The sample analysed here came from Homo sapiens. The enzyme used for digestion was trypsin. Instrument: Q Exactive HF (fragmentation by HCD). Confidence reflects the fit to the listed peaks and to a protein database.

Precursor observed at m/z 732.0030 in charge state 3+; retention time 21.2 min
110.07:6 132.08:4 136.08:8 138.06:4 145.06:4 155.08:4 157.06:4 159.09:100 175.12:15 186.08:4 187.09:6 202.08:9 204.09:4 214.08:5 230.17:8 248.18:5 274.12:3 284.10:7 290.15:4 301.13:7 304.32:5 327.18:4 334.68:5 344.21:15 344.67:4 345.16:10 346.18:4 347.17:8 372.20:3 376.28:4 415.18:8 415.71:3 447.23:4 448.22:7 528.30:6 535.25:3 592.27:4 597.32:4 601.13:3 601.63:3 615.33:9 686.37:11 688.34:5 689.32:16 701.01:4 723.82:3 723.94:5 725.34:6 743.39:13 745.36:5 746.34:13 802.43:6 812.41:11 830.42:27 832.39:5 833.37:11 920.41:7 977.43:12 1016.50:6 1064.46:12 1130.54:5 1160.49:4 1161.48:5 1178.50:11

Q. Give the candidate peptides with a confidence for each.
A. [TMT6plex]-NPSSAGSWNSGSSGPGSTGN[Deamidated]R, almost certain

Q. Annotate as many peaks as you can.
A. 175.12 = y1, 290.15 = y2, 347.17 = y3, 448.22 = y4, 535.25 = y5, 592.27 = y6, 689.32 = y7, 345.16 = y7²⁺, 746.34 = y8, 833.37 = y9, 920.41 = y10, 977.43 = y11, 1064.46 = y12, 1178.50 = y13, 344.21 = b1, 528.30 = b3, 615.33 = b4, 686.37 = b5, 743.39 = b6, 830.42 = b7, 1016.50 = b8, 1130.54 = b9, 1160.49 = y13-H2O, 1161.48 = y13-NH3, 597.32 = b4-H2O, 812.41 = b7-H2O, 802.43 = a7, 145.06 = int GS, 155.08 = int GP, 202.08 = int NS, 274.12 = int SW, 301.13 = int WN, 159.09 = imm W, 230.17 = whole tag

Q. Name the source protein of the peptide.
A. Fibrinogen alpha chain (FGA, P02671), residues 288 to 308.

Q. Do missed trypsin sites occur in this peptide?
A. No missed cleavages.